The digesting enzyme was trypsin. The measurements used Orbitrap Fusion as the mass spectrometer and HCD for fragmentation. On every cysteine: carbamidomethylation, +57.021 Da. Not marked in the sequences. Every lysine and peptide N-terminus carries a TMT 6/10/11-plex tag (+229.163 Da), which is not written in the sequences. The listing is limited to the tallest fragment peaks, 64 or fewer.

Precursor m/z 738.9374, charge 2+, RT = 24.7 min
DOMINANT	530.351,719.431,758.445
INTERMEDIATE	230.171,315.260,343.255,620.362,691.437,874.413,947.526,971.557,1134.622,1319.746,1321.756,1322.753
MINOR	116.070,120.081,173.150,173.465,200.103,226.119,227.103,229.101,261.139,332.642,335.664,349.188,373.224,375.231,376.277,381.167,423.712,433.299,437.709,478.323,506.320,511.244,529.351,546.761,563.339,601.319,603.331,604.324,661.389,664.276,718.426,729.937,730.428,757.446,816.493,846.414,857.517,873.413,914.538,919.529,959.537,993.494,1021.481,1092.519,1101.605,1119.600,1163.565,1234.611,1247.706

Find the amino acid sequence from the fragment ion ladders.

Given a precursor m/z of 738.9374 and a charge of 2+, the neutral mass equals 1475.860 Da.

y ions read from the C-terminal end; the starting point is water plus a proton (19.018):
y1 376.277: +357.259 = K(+229.16)
y2 433.299: +57.022 = G
y3 530.351: +97.052 = P
y4 661.389: +131.038 = M
y5 758.445: +97.056 = P
y6 857.517: +99.072 = V
y7 914.538: +57.021 = G
y8 971.557: +57.019 = G
y9 1134.622: +163.065 = Y
Gap from the last y ion to MH+: 342.25 = L/I with the terminal +229.16

b ions: N-terminus first, starting mass one proton (1.007):
b1 343.255: +342.248 = L/I with the terminal +229.16
b2 506.320: +163.065 = Y
b3 563.339: +57.019 = G
b4 620.362: +57.023 = G
b5 719.431: +99.069 = V
b7 947.526: +228.095 = a gap, perhaps D + L/I, or E + V, or M + P, or N + N
b9 1101.605: +154.079 = a gap, perhaps G + P
From the last b ion up to MH+ less water: 357.25 = K(+229.16)

Peptide matched to the spectrum: IYGGVPMPGK, computed mass 1475.858 Da. Caveat: nothing in these steps tells L from I.

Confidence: 99%
What each peak is: internal PM = 229.10; whole tag = 230.17; a1 = 315.26; b1 = 343.26; y1 = 376.28; y2 = 433.30; a2 = 478.32; b2 = 506.32; y3 = 530.35; b3 = 563.34; b4 = 620.36; y4 = 661.39; a5 = 691.44; b5 = 719.43; precursor-H2O++ = 729.94; precursor-NH3++ = 730.43; y5 = 758.45; y6 = 857.52; y7 = 914.54; a7 = 919.53; b7 = 947.53; y8 = 971.56; b9 = 1101.61; y9 = 1134.62
Probably co-isolated: NCCPLFAAAQP, 2+, precursor 739.36. Ions: y1 = 116.07; b3 = 664.28; b5 = 874.41; b6 = 1021.48; b7 = 1092.52; b8 = 1163.57